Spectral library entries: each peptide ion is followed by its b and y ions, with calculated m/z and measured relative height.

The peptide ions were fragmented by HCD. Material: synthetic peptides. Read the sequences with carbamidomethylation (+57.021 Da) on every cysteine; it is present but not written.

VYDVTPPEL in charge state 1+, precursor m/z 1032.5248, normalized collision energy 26
	263.139	7 b2
	358.197	40 y3
	378.166	30 b3
	455.250	1000 y4
	477.234	10 b4
	556.298	88 y5
	578.282	27 b5
	675.335	21 b6
	770.393	3 y7
	772.388	4 b7
	901.430	13 b8

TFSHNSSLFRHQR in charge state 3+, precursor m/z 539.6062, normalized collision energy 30
	175.119	66 y1
	249.123	85 b2
	336.155	10 b3
	440.236	12 y3
	472.265	28 y7^2
	473.214	12 b4
	515.781	82 y8^2
	572.802	288 y9^2
	589.291	8 b10^2
	641.332	266 y10^2
	684.848	1000 y11^2

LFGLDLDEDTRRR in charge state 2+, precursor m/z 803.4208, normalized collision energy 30
	175.119	1000 y1
	261.160	49 b2
	318.181	104 b3
	331.220	52 y2
	416.723	646 y6^2
	431.265	28 b4
	474.236	57 y7^2
	487.321	23 y3
	530.778	778 y8^2
	546.292	50 b5
	588.292	19 y9^2
	588.369	241 y4
	659.376	32 b6
	673.345	78 y11^2
	703.396	82 y5
	716.365	157 b12^2
	746.879	56 y12^2
	774.403	221 b7
	832.438	139 y6
	903.446	36 b8
	1018.473	89 b9
	1275.622	51 b11
	1431.723	297 b12

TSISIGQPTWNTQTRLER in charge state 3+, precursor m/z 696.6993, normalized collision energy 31
	175.119	74 y1
	189.087	111 b2
	302.171	22 b3
	304.162	4 y2
	389.203	51 b4
	417.246	8 y3
	502.287	6 b5
	509.275	12 y8^2
	602.315	24 y9^2
	652.839	20 y10^2
	687.367	14 b7
	701.365	612 y11^2
	765.395	109 y12^2
	793.905	1000 y13^2
	802.453	4 y6
	850.447	298 y14^2
	893.963	844 y15^2
	903.501	5 y7
	950.505	176 y16^2
	957.489	5 b17^2
	994.021	24 y17^2
	1203.623	3 y9
	1401.723	13 y11

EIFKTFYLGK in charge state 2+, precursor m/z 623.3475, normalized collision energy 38
	147.113	340 y1
	204.134	1000 y2
	243.134	333 b2
	317.218	486 y3
	390.202	27 b3
	428.750	40 y7^2
	480.282	363 y4
	502.284	58 y8^2
	518.297	32 b4
	619.345	80 b5
	627.350	236 y5
	728.398	582 y6
	766.413	54 b6
	856.493	305 y7
	929.477	23 b7
	1003.561	273 y8

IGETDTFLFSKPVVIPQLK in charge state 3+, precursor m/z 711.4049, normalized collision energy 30
	147.113	178 y1
	171.113	491 b2
	260.197	154 y2
	300.155	222 b3
	401.203	102 b4
	447.295	194 y8^2
	485.308	1000 y4
	516.230	59 b5
	598.392	153 y5
	620.316	48 b11^2
	628.392	146 y11^2
	684.934	120 y12^2
	697.461	121 y6
	758.469	158 y13^2
	764.346	99 b7
	808.992	187 y14^2
	866.506	212 y15^2
	893.582	618 y8
	917.030	375 y16^2
	981.551	159 y17^2
	1010.062	988 y18^2
	1021.677	67 y9
	1108.709	138 y10
	1255.777	144 y11
	1534.815	64 b14

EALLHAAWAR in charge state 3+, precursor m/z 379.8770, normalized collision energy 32
	175.119	170 y1
	201.087	15 b2
	216.621	8 y3^2
	246.156	196 y2
	356.188	933 y6^2
	412.730	178 y7^2
	432.235	263 y3
	469.272	58 y8^2
	503.272	386 y4
	504.791	19 y9^2
	574.310	1000 y5
	711.369	220 y6
	824.453	39 y7

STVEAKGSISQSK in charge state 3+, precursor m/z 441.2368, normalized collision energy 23
	147.113	7 y1
	189.087	178 b2
	225.121	9 y4^2
	234.145	16 y2
	281.663	5 y5^2
	288.155	5 b3
	308.669	6 b6^2
	353.690	5 y7^2
	362.203	8 y3
	417.738	17 y8^2
	437.237	8 b9^2
	449.235	51 y4
	453.256	103 y9^2
	517.777	283 y10^2
	562.320	19 y5
	567.312	1000 y11^2
	617.836	85 y12^2
	706.373	70 y7
	760.384	9 b8
	834.468	6 y8

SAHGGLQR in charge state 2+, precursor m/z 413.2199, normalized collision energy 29
	159.076	44 b2
	175.119	209 y1
	262.135	19 b6^2
	296.135	104 b3
	334.185	1000 y6^2
	353.157	15 b4
	369.704	74 y7^2
	473.283	125 y4
	530.305	950 y5
	667.363	172 y6

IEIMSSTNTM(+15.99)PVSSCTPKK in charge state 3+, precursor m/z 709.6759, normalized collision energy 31
	147.113	242 y1
	243.134	1000 b2
	356.218	236 b3
	372.261	210 y3
	502.266	113 y9^2
	683.329	103 y12^2
	720.371	194 y6
	733.853	107 y13^2
	777.369	138 y14^2
	807.403	404 y7
	820.885	295 y15^2
	942.947	293 y17^2
	1003.524	989 y9
	1150.559	149 y10